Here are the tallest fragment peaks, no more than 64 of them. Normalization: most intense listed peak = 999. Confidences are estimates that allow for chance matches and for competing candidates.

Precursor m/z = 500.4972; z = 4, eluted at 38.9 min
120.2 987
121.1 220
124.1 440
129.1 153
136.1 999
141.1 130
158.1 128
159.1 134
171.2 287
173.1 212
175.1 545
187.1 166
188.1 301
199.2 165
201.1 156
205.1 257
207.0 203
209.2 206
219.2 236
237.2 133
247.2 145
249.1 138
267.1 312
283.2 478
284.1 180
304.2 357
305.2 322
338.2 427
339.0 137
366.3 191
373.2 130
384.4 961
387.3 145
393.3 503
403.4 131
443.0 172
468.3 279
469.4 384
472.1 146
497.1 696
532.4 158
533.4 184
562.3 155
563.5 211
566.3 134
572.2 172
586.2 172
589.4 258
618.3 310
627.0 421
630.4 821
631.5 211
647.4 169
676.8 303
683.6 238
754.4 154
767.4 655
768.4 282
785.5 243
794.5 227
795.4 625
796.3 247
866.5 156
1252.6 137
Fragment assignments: [(136.1, "Imm-Y"), (120.2, "Imm-F"), (384.4, "y(6)^2+"), (630.4, "y(5)"), (497.1, "y(13)^3+"), (767.4, "y(6)"), (175.1, "y(1)"), (283.2, "a(2)"), (627.0, "y(11)^2+"), (469.4, "y(8)^2+"), (676.8, "y(12)^2+"), (768.4, "y(6) iso1"), (631.5, "y(5) iso1"), (187.1, "y(3)^2+"), (866.5, "y(7)"), (562.3, "y(10)^2+"), (1252.6, "y(11)"), (373.2, "y(3)"), (158.1, "y(1)-17")]
Match: FYAEHVEADAVHEQVVR
Estimated probability: 99%
Not ruled out: none
Modifications: none | Formula: C89H131N25O28 | Mass error: +0.1 ppm | Intensity explained: 45% | Cleavages seen: 10 of 16 | Order taken from the database: F1-E4, A8-D9, E13-Q14

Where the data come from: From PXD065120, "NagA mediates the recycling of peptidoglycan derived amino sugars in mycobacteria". Species sampled: Mycolicibacterium smegmatis. The peptides result from digestion with trypsin. Source instrument: Orbitrap Fusion. Expect fragment mass errors of up to 0.5 m/z.